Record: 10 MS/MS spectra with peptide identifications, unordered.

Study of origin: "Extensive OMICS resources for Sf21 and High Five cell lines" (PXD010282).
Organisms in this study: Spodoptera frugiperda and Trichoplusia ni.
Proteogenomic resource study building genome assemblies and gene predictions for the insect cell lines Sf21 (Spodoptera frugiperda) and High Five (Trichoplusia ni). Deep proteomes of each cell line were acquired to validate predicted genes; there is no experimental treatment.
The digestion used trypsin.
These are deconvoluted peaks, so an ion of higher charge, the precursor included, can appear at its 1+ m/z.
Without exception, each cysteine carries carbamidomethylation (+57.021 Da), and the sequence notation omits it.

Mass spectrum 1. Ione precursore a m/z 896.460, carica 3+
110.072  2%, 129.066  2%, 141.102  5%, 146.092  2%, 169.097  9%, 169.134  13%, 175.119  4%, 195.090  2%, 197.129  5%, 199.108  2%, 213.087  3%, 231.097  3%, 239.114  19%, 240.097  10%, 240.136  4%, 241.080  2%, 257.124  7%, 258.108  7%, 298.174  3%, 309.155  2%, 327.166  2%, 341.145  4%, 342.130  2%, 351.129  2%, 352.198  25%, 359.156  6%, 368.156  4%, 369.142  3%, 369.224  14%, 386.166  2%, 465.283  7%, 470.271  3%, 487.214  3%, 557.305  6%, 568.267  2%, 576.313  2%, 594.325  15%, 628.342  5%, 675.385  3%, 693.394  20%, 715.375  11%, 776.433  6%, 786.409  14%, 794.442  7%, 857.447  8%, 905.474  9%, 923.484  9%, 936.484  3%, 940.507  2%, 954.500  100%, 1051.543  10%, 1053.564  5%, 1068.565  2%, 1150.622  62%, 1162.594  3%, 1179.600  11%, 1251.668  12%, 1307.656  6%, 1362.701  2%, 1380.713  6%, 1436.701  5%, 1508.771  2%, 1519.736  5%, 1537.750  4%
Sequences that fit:
- THLLEVTEQQQETPVPAASASTPPR (very high)
PTMs: none
Formula: C115H187N33O41
Bond coverage: 22 of 24
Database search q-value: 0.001
Residues whose order the peaks leave open: T1-H2
Annotated peaks: 954.500 = y10+, 1150.622 = y12+, 352.198 = b3+, 693.394 = b6+, 239.114 = b2+, 594.325 = b5+, 786.409 = y8+, 369.224 = y3+, 169.134 = int(PV-CO), 1251.668 = y13+, 1179.600 = b10+, 715.375 = y7+, 1051.543 = b9+, 240.097 = int(EQ-H2O), 923.484 = b8+, 905.474 = b8-H2O+, 169.097 = int(PA), 857.447 = y9+, 258.108 = int(EQ), 465.283 = b4+, 257.124 = int(QQ), 794.442 = b7+, 776.433 = b7-H2O+, 359.156 = int(TEQ), 1380.713 = y14+, 1307.656 = b11+, 557.305 = y5+, 1053.564 = y11+, 141.102 = int(PA-CO), 1519.736 = b13-H2O+, 1436.701 = b12+, 628.342 = y6+, 197.129 = int(PV), 240.136 = int(PAA), 368.156 = int(EQQ-H2O), 175.119 = y1+, 341.145 = int(TEQ-H2O), 1537.750 = b13+, 213.087 = int(TE-H2O), 936.484 = y10-H2O+, 231.097 = int(TE), 298.174 = int(TPV), 470.271 = y4+, 487.214 = int(TEQQ), 675.385 = b6-H2O+, 386.166 = int(EQQ), 327.166 = int(PAAS), 1508.771 = y15+, 199.108 = int(TP), 1362.701 = y14-H2O+, 576.313 = b5-H2O+, 110.072 = imm. H

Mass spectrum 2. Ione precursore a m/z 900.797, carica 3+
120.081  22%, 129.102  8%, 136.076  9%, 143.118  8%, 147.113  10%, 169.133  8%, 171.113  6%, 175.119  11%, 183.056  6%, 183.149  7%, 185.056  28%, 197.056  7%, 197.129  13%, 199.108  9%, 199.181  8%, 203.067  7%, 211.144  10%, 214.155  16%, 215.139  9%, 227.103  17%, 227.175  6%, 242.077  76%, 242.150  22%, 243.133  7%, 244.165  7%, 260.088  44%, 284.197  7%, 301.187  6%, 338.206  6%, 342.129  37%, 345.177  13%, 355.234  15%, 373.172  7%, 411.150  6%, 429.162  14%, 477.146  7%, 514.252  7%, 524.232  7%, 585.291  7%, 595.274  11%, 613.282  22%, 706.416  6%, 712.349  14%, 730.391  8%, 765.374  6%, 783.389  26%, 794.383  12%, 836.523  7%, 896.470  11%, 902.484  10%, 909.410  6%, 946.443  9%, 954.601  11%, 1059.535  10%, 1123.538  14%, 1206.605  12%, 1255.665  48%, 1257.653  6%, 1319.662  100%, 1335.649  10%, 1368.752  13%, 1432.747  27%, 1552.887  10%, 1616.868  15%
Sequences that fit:
- DSGLPEDSLAVAILPVTLDTEM(+15.99)NRK (high)
PTMs: oxidation on M22
Formula: C115H194N30O42S
Bond coverage: 10 of 24
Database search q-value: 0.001
Residues whose order the peaks leave open: D1-S2, P5-V11, A12-I13, P15-V16, T17-L18, T20-R24
Annotated peaks: 1319.662 = y11+, 242.077 = b3-H2O+, 1255.665 = y11-CH4SO+, 260.088 = b3+, 342.129 = int(PED), 185.056 = b2-H2O+, 1432.747 = y12+, 242.150 = int(AVA), 613.282 = int(PEDSLA), 1616.868 = y14+, 355.234 = int(LAVA), 429.162 = int(PEDS), 1123.538 = y9+, 345.177 = a4+, 1368.752 = y12-CH4SO+, 794.383 = y6+, 147.113 = y1+, 129.102 = y1-H2O+, 373.172 = b4+, 284.197 = int(LAV), 203.067 = b2+, 909.410 = y7+

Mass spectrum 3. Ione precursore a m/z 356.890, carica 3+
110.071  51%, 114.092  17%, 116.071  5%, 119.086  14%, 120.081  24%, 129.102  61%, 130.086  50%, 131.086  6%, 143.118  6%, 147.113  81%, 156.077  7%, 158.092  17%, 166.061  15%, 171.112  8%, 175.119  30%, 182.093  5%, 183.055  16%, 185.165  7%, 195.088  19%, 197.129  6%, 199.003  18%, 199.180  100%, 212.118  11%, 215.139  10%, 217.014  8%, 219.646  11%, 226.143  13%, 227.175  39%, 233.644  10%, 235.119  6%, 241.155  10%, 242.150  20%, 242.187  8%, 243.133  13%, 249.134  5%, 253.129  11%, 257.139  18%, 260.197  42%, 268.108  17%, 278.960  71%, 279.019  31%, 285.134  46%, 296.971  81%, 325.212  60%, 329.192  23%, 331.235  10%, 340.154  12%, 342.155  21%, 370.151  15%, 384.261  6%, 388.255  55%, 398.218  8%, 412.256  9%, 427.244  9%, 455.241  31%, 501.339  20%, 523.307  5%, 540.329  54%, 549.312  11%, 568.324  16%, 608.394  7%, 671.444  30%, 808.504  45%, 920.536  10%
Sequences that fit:
- IFHGLLGALK (very high)
PTMs: none
Formula: C52H85N13O11
Bond coverage: 8 of 9
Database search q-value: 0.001
Protein: Bromodomain adjacent to zinc finger domain protein 1A (SFRICE_001954, A0A2H1VPS5)
Residues whose order the peaks leave open: I1-F2
Annotated peaks: 147.113 = y1+, 129.102 = y1-H2O+, 388.255 = y4+, 540.329 = a5+, 110.071 = imm. H, 130.086 = y1-NH3+, 808.504 = y8+, 260.197 = y2+, 455.241 = b4+, 671.444 = y7+, 120.081 = imm. F, 342.155 = int(FHG), 242.150 = int(LGA), 501.339 = y5+, 568.324 = b5+, 331.235 = y3+, 427.244 = a4+, 398.218 = b3+, 242.187 = y2-H2O+

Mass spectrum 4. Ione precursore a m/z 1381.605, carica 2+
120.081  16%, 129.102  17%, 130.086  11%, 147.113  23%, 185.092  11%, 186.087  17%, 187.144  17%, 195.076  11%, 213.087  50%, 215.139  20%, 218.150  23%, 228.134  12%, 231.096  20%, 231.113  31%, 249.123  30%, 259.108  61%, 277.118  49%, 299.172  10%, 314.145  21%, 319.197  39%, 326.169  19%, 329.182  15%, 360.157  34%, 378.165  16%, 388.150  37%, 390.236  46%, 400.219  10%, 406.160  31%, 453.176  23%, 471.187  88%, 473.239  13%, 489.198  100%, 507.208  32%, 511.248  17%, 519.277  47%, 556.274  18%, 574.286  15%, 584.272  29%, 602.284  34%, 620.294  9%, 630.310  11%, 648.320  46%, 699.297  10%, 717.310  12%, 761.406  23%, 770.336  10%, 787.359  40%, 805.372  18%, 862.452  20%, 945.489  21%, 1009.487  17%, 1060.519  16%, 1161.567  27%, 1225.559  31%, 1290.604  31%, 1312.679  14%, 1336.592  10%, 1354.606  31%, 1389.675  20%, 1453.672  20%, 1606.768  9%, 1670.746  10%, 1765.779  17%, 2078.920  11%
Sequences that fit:
- EFETINAQCSEVETDM(+15.99)TLEEATAK (very high)
PTMs: oxidation on M16
Formula: C113H180N28O48S2
Bond coverage: 17 of 23
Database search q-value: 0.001
Residues whose order the peaks leave open: E1-F2, N6-A7, Q8-E11, T14-D15
Annotated peaks: 489.198 = b4-H2O+, 259.108 = b2-H2O+, 213.087 = int(ET-H2O), 277.118 = b2+, 519.277 = y5+, 390.236 = y4+, 648.320 = y6+, 787.359 = b7-H2O+, 319.197 = y3+, 388.150 = b3-H2O+, 602.284 = b5-H2O+, 507.208 = b4+, 1225.559 = y11+, 1354.606 = y12+, 406.160 = b3+, 1290.604 = y12-CH4SO+, 249.123 = a2+, 1161.567 = y11-CH4SO+, 147.113 = y1+, 761.406 = y7+, 218.150 = y2+, 945.489 = y9-CH4SO+, 314.145 = int(NAQ), 1453.672 = y13+, 231.096 = int(ET), 215.139 = int(TI), 862.452 = y8+, 1389.675 = y13-CH4SO+, 805.372 = b7+, 187.144 = int(TI-CO), 1009.487 = y9+, 186.087 = int(NA), 129.102 = y1-H2O+, 1765.779 = y16-CH4SO+, 120.081 = imm. F, 1060.519 = y10-CH4SO+, 378.165 = a3+, 329.182 = int(TIN), 228.134 = int(IN), 717.310 = b6-NH3+, 2078.920 = y19-CH4SO+, 630.310 = y6-H2O+, 130.086 = y1-NH3+, 299.172 = int(INA), 400.219 = int(TINA), 1336.592 = y12-H2O+, 620.294 = b5+

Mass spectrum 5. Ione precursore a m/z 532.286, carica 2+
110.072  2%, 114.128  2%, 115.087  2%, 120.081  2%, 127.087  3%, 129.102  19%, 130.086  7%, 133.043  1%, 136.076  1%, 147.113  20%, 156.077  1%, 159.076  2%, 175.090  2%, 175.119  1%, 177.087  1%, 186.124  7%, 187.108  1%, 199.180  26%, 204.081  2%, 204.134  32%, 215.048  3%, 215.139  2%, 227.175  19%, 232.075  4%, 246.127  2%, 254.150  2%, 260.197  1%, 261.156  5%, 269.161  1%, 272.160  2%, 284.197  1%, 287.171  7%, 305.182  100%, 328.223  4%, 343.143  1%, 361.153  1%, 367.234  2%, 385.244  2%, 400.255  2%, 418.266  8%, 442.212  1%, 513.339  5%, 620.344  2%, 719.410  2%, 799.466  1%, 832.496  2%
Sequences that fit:
- ACLVCSLIK (high)
PTMs: only the fixed ones
Formula: C45H82N12O13S2
Bond coverage: 5 of 8
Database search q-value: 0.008
Residues whose order the peaks leave open: A1-C2, C5-L7
Annotated peaks: 147.113 = y1+, 129.102 = y1-H2O+, 130.086 = y1-NH3+, 232.075 = b2+, 719.410 = y6+, 204.081 = a2+, 832.496 = y7+, 620.344 = y5+, 260.197 = y2+, 133.043 = imm. C(cam)

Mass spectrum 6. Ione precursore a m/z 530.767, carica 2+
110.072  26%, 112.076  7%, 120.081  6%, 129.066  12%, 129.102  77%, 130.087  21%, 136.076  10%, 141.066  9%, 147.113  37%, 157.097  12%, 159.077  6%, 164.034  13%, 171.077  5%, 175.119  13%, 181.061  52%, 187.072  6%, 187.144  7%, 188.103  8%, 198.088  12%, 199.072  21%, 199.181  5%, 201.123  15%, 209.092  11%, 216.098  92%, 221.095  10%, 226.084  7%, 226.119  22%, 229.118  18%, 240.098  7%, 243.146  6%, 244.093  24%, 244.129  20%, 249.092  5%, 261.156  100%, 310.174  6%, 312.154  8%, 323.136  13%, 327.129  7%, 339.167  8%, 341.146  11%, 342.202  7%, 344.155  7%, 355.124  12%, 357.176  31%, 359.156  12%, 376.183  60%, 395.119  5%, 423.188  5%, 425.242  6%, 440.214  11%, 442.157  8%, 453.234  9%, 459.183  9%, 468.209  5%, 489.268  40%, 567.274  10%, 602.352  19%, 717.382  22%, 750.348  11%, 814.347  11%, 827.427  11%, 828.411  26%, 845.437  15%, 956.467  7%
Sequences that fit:
- SQQDIIDNK (very high)
PTMs: none
Formula: C43H73N13O18
Bond coverage: 7 of 8
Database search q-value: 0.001
Protein: dynamin GTPase (LOC118263432, A0A9R0EG56)
Residues whose order the peaks leave open: S1-Q2
Annotated peaks: 261.156 = y2+, 216.098 = b2+, 129.102 = y1-H2O+, 376.183 = y3+, 489.268 = y4+, 147.113 = y1+, 357.176 = int(QDI), 828.411 = y7-NH3+, 244.093 = int(QD), 717.382 = y6+, 130.087 = y1-NH3+, 199.072 = b2-NH3+, 244.129 = y2-NH3+, 602.352 = y5+, 229.118 = int(DI), 201.123 = int(DI-CO), 845.437 = y7+, 359.156 = y3-NH3+, 198.088 = b2-H2O+, 827.427 = y7-H2O+, 459.183 = b4+, 442.157 = b4-NH3+, 188.103 = a2+, 344.155 = b3+, 956.467 = y8-NH3+, 327.129 = b3-NH3+, 342.202 = int(DII), 243.146 = y2-H2O+

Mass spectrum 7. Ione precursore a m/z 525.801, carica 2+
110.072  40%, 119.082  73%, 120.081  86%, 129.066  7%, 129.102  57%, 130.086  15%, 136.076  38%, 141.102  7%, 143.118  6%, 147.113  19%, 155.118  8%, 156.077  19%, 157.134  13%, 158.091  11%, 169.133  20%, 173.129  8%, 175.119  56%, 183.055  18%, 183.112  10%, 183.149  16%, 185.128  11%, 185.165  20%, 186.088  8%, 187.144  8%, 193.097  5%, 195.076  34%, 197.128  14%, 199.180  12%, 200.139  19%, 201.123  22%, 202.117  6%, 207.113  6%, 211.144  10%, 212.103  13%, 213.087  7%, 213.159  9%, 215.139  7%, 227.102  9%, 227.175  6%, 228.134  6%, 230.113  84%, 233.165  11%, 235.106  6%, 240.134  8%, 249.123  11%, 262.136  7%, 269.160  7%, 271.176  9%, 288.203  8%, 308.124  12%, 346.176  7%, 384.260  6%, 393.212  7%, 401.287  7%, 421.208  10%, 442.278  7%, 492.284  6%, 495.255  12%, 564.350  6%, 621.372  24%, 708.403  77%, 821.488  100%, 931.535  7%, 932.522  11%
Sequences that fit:
- TQLSGYLLR (very high)
PTMs: none
Formula: C47H79N13O14
Bond coverage: 7 of 8
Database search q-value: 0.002
Residues whose order the peaks leave open: T1-Q2
Annotated peaks: 821.488 = y7+, 230.113 = b2+, 708.403 = y6+, 175.119 = y1+, 136.076 = imm. Y, 621.372 = y5+, 212.103 = b2-H2O+, 308.124 = int(SGY), 932.522 = y8-NH3+, 158.091 = y1-NH3+, 421.208 = int(LSGY), 271.176 = y2-NH3+, 288.203 = y2+, 931.535 = y8-H2O+, 213.087 = b2-NH3+, 401.287 = y3+, 202.117 = a2+, 384.260 = y3-NH3+, 564.350 = y4+

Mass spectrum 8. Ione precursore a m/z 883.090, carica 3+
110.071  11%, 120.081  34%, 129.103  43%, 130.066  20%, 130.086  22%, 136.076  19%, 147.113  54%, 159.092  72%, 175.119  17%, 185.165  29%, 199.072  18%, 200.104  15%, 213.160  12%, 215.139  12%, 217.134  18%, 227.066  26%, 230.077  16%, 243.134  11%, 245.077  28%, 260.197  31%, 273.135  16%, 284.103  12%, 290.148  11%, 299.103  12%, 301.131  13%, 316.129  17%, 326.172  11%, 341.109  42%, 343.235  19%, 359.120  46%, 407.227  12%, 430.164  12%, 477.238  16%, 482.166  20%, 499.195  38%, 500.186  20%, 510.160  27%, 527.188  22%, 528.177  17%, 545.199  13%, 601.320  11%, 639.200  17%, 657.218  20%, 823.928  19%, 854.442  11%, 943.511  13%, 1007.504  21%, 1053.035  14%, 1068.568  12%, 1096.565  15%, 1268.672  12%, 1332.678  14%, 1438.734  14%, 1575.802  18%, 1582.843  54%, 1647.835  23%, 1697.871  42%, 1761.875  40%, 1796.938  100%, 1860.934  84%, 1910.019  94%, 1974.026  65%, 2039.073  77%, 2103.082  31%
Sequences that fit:
- EDNWEIVDASRPIDTIQEEM(+15.99)LK (very high)
PTMs: oxidation on M20
Formula: C113H179N29O42S
Bond coverage: 13 of 21
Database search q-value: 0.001
Protein: Thymidylate kinase (SFRICE_007218, A0A2H1VL46)
Residues whose order the peaks leave open: E1-D2, S10-R11, P12-D14, T15-E19
Annotated peaks: 1796.938 = y16-CH4SO+, 1910.019 = y17-CH4SO+, 1860.934 = y16+, 2039.073 = y18-CH4SO+, 159.092 = imm. W, 1974.026 = y17+, 1582.843 = y14-CH4SO+, 147.113 = y1+, 359.120 = b3+, 129.103 = y1-H2O+, 1697.871 = y15-CH4SO+, 341.109 = b3-H2O+, 1761.875 = y15+, 2103.082 = y18+, 260.197 = y2+, 185.165 = int(IV-CO), 245.077 = b2+, 227.066 = b2-H2O+, 130.086 = y1-NH3+, 527.188 = b4-H2O+, 1007.504 = y8+, 657.218 = b5-NH3+, 343.235 = y3-CH4SO+, 823.928 = y14++, 1575.802 = y13+, 528.177 = b4-NH3+, 316.129 = int(WE), 273.135 = int(NW-CO), 230.077 = int(DN), 1332.678 = y11+, 545.199 = b4+, 943.511 = y8-CH4SO+, 301.131 = int(NW), 1268.672 = y11-CH4SO+, 213.160 = int(IV), 407.227 = y3+, 215.139 = int(TI), 243.134 = int(EI), 326.172 = int(PID), 601.320 = y5-CH4SO+

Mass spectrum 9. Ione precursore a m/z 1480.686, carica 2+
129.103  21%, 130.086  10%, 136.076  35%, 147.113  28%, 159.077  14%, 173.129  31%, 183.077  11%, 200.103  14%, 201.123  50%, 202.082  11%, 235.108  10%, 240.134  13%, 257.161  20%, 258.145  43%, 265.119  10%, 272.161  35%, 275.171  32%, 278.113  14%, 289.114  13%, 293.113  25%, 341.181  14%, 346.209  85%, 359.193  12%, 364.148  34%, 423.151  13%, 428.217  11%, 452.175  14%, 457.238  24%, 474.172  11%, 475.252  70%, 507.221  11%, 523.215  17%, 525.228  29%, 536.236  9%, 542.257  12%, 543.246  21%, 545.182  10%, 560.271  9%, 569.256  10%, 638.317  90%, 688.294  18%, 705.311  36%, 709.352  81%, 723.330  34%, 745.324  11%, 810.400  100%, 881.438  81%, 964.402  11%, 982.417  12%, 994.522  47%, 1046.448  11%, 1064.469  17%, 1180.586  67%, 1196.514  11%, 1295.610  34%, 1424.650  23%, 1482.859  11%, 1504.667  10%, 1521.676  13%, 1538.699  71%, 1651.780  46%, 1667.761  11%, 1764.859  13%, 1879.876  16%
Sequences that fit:
- SLASSNYGSDVDIINEDGELATAYEAQK (very high)
PTMs: none
Formula: C125H194N32O51
Bond coverage: 21 of 27
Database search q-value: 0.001
Residues whose order the peaks leave open: S1-L2, S5-N6, G8-D10, V11-D12, G18-E19
Annotated peaks: 810.400 = y7+, 638.317 = y5+, 346.209 = y3+, 709.352 = y6+, 881.438 = y8+, 1538.699 = y14+, 475.252 = y4+, 1180.586 = y11+, 201.123 = b2+, 994.522 = y9+, 1651.780 = y15+, 258.145 = y2-NH3+, 136.076 = imm. Y, 272.161 = b3+, 364.148 = int(AYE), 723.330 = b7+, 1295.610 = y12+, 275.171 = y2+, 173.129 = a2+, 147.113 = y1+, 293.113 = int(YE), 457.238 = y4-H2O+, 1424.650 = y13+, 543.246 = b6-NH3+, 129.103 = y1-H2O+, 257.161 = y2-H2O+, 159.077 = int(AS), 200.103 = int(AQ), 278.113 = int(NY), 341.181 = b4-H2O+, 452.175 = int(SSNY), 1521.676 = y14-NH3+, 423.151 = int(YGSD), 289.114 = int(SSN), 1764.859 = y16+, 359.193 = b4+, 542.257 = b6-H2O+, 982.417 = b10+, 202.082 = int(SN), 428.217 = b5-H2O+, 964.402 = b10-H2O+, 1196.514 = b12+, 265.119 = int(YE-CO), 130.086 = y1-NH3+, 235.108 = int(AY), 560.271 = b6+

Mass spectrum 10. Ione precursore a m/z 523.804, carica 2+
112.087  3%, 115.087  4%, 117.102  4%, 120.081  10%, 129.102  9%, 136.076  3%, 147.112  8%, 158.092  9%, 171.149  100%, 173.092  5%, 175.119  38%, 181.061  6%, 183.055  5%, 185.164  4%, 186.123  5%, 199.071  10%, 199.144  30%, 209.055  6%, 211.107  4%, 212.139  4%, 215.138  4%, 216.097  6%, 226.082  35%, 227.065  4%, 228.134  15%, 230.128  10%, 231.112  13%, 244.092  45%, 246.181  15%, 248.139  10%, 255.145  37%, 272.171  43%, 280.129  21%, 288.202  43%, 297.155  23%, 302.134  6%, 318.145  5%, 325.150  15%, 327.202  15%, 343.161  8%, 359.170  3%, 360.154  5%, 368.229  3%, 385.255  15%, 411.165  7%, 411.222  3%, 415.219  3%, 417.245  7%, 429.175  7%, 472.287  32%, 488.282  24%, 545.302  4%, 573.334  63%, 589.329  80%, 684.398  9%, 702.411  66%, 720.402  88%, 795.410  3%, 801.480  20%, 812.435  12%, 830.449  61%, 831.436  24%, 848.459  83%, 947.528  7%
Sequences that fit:
- VVQFTSLPR (very high)
PTMs: none
Formula: C48H79N13O13
Bond coverage: 8 of 8
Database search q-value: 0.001
Residues whose order the peaks leave open: none
Annotated peaks: 171.149 = a2+, 720.402 = y6+, 848.459 = y7+, 573.334 = y5+, 830.449 = y7-H2O+, 272.171 = y2+, 175.119 = y1+, 255.145 = y2-NH3+, 472.287 = y4+, 199.144 = b2+, 831.436 = y7-NH3+, 228.134 = y4-NH3++, 385.255 = y3+, 327.202 = b3+, 120.081 = imm. F, 158.092 = y1-NH3+, 947.528 = y8+, 112.087 = imm. R-NH3, 368.229 = y3-NH3+